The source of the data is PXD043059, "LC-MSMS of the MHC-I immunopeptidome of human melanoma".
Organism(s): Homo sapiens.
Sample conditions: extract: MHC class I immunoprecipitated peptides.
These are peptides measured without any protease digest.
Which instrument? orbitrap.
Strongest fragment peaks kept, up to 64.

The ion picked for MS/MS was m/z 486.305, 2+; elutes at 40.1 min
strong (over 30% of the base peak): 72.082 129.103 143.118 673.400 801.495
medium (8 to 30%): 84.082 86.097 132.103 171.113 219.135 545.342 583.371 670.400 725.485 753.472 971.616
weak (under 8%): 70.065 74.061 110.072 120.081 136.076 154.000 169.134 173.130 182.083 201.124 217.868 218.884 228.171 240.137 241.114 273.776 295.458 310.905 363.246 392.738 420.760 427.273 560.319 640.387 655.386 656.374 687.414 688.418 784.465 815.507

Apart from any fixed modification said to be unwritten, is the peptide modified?
No, none to report.

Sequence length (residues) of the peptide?
9 residues.

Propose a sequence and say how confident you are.
AVKQRGISL
Probability: 0.99

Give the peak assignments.
y1 at 132.103; y2 at 219.135; y5 at 545.342; y6 at 673.400; y7 at 801.495; b2 at 171.113; b4 at 427.273; b5 at 583.371; b6 at 640.387; b7 at 753.472; b8^2+ at 420.760; y2-H2O at 201.124; y6-H2O at 655.386; y6-NH3 at 656.374; y7-NH3 at 784.465; y7-NH3^2+ at 392.738; a2 at 143.118; int. VK at 228.171; immonium V at 72.082; immonium K-NH3 at 84.082; immonium L/I at 86.097

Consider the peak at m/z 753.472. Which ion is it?
At m/z 753.472 the ion is b7, which denotes the first 7 residues (AVKQRGI), charge 1+.

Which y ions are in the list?
y1, y2, y5, y6 and y7.